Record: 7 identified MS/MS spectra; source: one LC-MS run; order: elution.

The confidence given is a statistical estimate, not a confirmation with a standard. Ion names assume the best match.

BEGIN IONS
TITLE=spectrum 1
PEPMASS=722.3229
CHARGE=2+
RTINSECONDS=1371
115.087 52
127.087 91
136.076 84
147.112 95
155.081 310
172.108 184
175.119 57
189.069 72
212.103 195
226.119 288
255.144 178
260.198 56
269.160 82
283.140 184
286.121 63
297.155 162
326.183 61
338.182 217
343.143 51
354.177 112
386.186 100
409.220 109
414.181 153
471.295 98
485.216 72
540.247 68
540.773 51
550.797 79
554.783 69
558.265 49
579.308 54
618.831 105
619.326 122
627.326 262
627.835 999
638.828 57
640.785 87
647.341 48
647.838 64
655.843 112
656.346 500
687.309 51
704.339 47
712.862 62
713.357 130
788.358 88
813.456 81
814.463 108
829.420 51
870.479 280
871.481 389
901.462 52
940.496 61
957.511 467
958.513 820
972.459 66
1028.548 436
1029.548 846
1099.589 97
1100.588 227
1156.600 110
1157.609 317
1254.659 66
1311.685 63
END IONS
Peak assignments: 175.119: y1 +R; 338.182: y2 +Y; 558.265: y4 +GY; 687.309: y5 +E; 788.358: y6 +T; 540.247: y9(2+) +PGH; 640.785: y12(2+) +SGG; 136.076: imm. Y
Rank 1: YSGGPGHTEGYYR 90%
Molecular formula: C64H86N18O21
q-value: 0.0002
Measured neutral mass: 1442.631 Da

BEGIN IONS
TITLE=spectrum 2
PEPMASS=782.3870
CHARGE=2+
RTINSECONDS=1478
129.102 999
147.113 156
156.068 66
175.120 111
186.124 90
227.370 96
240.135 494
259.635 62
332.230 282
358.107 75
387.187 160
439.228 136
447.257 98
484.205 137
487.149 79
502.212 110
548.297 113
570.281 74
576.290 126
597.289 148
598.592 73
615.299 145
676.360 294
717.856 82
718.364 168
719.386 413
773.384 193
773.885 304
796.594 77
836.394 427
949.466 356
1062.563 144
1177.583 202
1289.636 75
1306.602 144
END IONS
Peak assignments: 147.113: y1 +K; 332.230: y3 +GK; 447.257: y4 +D; 548.297: y5 +T; 676.360: y7 +GA; 836.394: y8 +C[Carbamidomethyl]; 949.466: y9 +L; 1062.563: y10 +L; 1177.583: y11 +D; 717.856: y13(2+) +KE; 387.187: b3 +EKE; 502.212: b4 +D; 615.299: b5 +L; 129.102: y1-H2O; 240.135: b2-H2O; 484.205: b4-H2O; 597.289: b5-H2O; 773.384: precursor-H2O(2+); 773.885: precursor-NH3(2+); 186.124: internal-GK
Rank 1: EKEDLLC[Carbamidomethyl]GATDGKK 99%
Molecular formula: C64H110N18O25S
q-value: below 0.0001
Measured neutral mass: 1562.759 Da

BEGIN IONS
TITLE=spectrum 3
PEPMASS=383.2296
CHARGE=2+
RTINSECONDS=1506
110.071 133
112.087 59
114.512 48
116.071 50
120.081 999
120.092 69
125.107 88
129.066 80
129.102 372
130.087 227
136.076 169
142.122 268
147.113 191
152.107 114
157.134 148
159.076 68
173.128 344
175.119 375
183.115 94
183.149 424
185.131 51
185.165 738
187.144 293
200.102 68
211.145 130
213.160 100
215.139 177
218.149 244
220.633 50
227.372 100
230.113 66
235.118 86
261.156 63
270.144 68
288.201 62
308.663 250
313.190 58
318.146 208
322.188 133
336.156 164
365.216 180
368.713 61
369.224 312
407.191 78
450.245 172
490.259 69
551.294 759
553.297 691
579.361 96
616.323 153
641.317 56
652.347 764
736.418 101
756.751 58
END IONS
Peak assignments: 147.113: y1 +K; 218.149: y2 +A; 365.216: y3 +F; 553.297: y5 +ST; 213.160: b2 +IV; 129.102: y1-H2O; 130.087: y1-NH3; 185.165: a2; 318.146: internal-STF-H2O; 336.156: internal-STF; 407.191: internal-STFA; 120.081: imm. F
Rank 1: IVSTFAK 90%
Molecular formula: C36H60N8O10
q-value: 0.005
Measured neutral mass: 764.445 Da

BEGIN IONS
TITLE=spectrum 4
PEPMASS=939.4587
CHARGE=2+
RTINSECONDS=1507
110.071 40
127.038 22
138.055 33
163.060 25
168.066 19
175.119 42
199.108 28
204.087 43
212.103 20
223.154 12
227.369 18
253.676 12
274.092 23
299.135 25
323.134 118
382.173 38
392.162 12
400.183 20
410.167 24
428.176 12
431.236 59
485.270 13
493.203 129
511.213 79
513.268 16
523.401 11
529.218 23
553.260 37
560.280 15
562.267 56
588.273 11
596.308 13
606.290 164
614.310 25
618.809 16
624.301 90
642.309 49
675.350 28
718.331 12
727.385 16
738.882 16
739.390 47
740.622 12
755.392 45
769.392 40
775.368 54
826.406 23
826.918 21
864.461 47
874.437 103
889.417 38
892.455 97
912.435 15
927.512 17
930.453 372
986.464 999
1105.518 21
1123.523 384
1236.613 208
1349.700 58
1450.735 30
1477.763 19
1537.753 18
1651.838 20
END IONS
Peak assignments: 175.119: y1 +R; 431.236: y4 +QGA; 560.280: y5 +E; 775.368: y8 +GGT; 889.417: y9 +N; 986.464: y10 +P; 1123.523: y11 +H; 562.267: y11(2+); 1236.613: y12 +L; 618.809: y12(2+); 1349.700: y13 +I; 675.350: y13(2+); 1450.735: y14 +T; 1537.753: y15 +S; 769.392: y15(2+); 1651.838: y16 +N; 826.406: y16(2+); 428.176: b4; 529.218: b5 +T; 642.309: b6 +I; 755.392: b7 +L; 892.455: b8 +H; 1105.518: y11-H2O; 553.260: y11-H2O(2+); 323.134: b3-H2O; 410.167: b4-H2O; 511.213: b5-H2O; 624.301: b6-H2O; 874.437: b8-H2O; 199.108: a2; 400.183: a4; 614.310: a6; 864.461: a8; 930.453: precursor-H2O(2+); 212.103: internal-PN; 299.135: internal-PNS; 513.268: internal-PNSTI; 110.071: imm. H
Rank 1: EPNSTILHPNGGTEQGAR 99%
Molecular formula: C77H124N26O29
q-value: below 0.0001
Measured neutral mass: 1876.903 Da

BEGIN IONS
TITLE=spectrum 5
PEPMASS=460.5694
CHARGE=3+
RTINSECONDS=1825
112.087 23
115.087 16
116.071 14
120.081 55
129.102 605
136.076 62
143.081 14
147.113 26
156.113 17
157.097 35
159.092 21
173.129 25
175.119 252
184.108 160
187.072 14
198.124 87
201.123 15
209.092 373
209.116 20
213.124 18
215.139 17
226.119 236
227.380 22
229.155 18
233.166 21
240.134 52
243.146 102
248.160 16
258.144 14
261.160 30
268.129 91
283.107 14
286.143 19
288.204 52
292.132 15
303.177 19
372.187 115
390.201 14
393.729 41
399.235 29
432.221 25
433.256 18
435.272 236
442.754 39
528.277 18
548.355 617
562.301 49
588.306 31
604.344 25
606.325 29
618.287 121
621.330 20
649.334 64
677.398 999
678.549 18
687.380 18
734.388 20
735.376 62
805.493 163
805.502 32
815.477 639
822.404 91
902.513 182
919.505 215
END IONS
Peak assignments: 175.119: y1 +R; 303.177: y2 +Q; 432.221: y3 +E; 618.287: y5 +GE; 433.256: b3 +RYL; 562.301: b4 +E; 649.334: b5 +S; 112.087: imm. R-NH3; 136.076: imm. Y
Rank 1: RYLESLGEEQR 90%
Molecular formula: C58H94N18O21
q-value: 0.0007
Measured neutral mass: 1378.686 Da

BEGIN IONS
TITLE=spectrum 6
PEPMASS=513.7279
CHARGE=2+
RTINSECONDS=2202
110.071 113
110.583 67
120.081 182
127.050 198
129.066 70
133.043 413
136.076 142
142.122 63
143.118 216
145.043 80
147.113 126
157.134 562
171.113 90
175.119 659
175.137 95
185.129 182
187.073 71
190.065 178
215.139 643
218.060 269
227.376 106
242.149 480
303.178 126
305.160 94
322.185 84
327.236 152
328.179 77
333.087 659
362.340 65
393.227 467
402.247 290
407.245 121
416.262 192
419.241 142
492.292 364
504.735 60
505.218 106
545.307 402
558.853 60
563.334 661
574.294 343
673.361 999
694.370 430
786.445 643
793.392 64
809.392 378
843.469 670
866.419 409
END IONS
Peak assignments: 175.119: y1 +R; 322.185: y2 +F; 393.227: y3 +A; 492.292: y4 +V; 563.334: y5 +A; 694.370: y6 +M; 809.392: y7 +D; 866.419: y8 +G; 218.060: b2 +C[Carbamidomethyl]G; 333.087: b3 +D; 305.160: y2-NH3; 133.043: a1; 190.065: a2; 505.218: precursor-NH3(2+); 143.118: internal-AV-CO; 171.113: internal-AV; 242.149: internal-AVA; 120.081: imm. F
Rank 1: C[Carbamidomethyl]GDMAVAFR 99%
Molecular formula: C42H67N13O13S2
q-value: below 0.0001
Measured neutral mass: 1025.441 Da

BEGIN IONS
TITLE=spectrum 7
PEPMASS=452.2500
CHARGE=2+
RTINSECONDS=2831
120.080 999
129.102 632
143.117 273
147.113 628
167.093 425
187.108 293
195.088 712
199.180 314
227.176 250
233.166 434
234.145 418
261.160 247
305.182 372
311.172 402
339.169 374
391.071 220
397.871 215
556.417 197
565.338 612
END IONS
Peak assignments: 147.113: y1 +K; 234.145: y2 +S; 305.182: y3 +A; 565.338: y5 +LF; 339.169: b4; 129.102: y1-H2O; 311.172: a4; 233.166: internal-LF-CO; 261.160: internal-LF; 120.080: imm. F
Rank 1: [Gln->pyro-Glu]-QGAVLFASK 98%
Molecular formula: C42H66N10O12
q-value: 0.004
Measured neutral mass: 902.485 Da

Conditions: Sample organism: Homo sapiens. Sample conditions: strain: ARPE-19; material: late endosomes; genotype: wild type. Digest: trypsin. The experiment used Q Exactive HF as its mass spectrometer.